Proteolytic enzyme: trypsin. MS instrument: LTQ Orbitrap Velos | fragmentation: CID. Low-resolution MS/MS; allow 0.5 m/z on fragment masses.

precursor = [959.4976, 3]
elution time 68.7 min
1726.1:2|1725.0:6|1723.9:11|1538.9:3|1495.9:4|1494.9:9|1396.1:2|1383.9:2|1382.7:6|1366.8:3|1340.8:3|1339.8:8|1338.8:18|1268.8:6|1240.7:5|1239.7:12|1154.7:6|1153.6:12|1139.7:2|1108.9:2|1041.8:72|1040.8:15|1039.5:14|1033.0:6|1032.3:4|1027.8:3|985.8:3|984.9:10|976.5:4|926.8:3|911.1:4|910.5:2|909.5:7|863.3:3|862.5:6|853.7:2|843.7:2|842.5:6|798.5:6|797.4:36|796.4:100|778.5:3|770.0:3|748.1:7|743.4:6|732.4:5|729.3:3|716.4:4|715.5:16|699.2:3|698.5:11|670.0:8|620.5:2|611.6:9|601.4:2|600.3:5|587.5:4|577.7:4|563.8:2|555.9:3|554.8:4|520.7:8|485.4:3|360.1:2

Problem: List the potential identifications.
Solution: [+229.1629]-AAQTNPNISIVGVNDPFIPVDYM[+15.9949]R
Estimated probability: 99%

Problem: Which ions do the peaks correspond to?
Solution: y3 (485.4), y4 (600.3), b11(2+) (670.0), b12(2+) or b5-NH3 (698.5), b5 (715.5), b5 M+1 (716.4), y12-H2O(2+) (732.4), b13(2+) (748.1), y13(2+) (770.0), y6 (796.4), y6 M+1 (797.4), b15(2+) (862.5), b17(2+) (984.9), b18-H2O(2+) (1032.3), y8-NH3 or b8 (1039.5), y9 (1153.6), y9 M+1 (1154.7), b10 (1239.7), b10 M+1 (1240.7), y10 (1268.8), b11 (1338.8), b11 M+1 (1339.8), y11 (1382.7), y11 M+1 (1383.9), b13 (1494.9), b13 M+1 (1495.9), y13 (1538.9), b15 (1723.9), b15 M+1 (1725.0)

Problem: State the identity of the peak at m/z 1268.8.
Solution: The ion y10 gives the peak at m/z 1268.8; it corresponds to the last 10 residues (DPFIPVDYMR), charge 1+.